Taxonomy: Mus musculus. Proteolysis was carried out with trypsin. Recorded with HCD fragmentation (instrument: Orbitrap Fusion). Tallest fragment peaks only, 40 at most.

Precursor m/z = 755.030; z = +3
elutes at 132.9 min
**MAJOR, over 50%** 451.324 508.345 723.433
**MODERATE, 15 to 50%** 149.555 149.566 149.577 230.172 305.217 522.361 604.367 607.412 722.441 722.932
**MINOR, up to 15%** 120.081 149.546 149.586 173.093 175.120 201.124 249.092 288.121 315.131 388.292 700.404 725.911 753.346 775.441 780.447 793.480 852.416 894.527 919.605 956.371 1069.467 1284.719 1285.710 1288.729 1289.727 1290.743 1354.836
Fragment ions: 120.081 is imm F | 249.092 is b2 | 288.121 is int. TAD | 305.217 is whole tag | 315.131 is int. QAD | 451.324 is y1 | 508.345 is y2 | 607.412 is y3 | 722.441 is y4 | 793.480 is y5 | 894.527 is y6 | 956.371 is b8
Candidate: M(ox)TDSFTEQADQVTADVGK(tmtpro)
Assignment confidence: probable, 90%
Mods: oxidation on M1 and a TMTpro tag on K18
Explained intensity: 41%
Bonds covered: 8 of 17
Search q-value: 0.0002
Source protein: Dihydropteridine reductase (Qdpr, Q8BVI4)
Residues: 53-70
Protein's organism: Mus musculus
Observed mass: 2262.068 Da
Residues whose order the peaks leave open: M1-T2, D3-Q8, A9-V12